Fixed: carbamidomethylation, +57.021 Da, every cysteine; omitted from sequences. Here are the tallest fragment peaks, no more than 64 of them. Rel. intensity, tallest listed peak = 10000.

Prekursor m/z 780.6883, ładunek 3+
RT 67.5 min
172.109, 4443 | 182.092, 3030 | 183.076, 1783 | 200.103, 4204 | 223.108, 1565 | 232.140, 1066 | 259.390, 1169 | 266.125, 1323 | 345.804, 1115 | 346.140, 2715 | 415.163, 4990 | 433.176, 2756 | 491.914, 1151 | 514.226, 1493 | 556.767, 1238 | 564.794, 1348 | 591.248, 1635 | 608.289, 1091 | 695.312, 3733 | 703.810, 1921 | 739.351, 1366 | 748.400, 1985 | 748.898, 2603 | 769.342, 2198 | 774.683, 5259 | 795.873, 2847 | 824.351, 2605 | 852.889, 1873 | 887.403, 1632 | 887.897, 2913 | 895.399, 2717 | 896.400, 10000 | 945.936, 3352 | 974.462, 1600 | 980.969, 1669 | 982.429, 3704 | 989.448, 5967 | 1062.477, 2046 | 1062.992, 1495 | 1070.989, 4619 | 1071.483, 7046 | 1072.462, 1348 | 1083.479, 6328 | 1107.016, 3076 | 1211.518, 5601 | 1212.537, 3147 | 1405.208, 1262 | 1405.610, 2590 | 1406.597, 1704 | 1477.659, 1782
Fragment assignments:
mz,ion
172.109,a2+
182.092,b2-H2O+
183.076,b2-NH3+
200.103,b2+
232.140,y2+
266.125,internal-HQ
346.140,b3-NH3+
433.176,b4-NH3+
591.248,y5-NH3+
608.289,y5+
695.312,y6+
774.683,prec-H2O+++
824.351,y7+
852.889,y16++
887.403,y17-H2O++
887.897,y17-NH3++
895.399,y8+
896.400,y17++
945.936,y18++
974.462,b10-H2O+
982.429,y9+
989.448,y19++
1062.477,y20-NH3++
1070.989,y20++
1071.483,y20++ isotope
1083.479,y10+
1211.518,y11+
1405.610,y13+
Candidates, best first:
1) QAYSVSDLAGHQTSAESW(diox)GTGR, probability 0.85
2) another sequence or form, probability 0.15
PTMs: dioxidation on W18
Precursor error: +0.7 ppm
Explained intensity: 70%
Measured neutral mass: 2339.043 Da

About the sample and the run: Species in the dataset: Ramazzottius varieornatus and Hypsibius exemplaris. Recorded for this sample: material: storage cells; treatment: starved 48 h. Peptides were generated by digestion with trypsin. Note that the data were acquired on Orbitrap Exploris 480 with HCD fragmentation.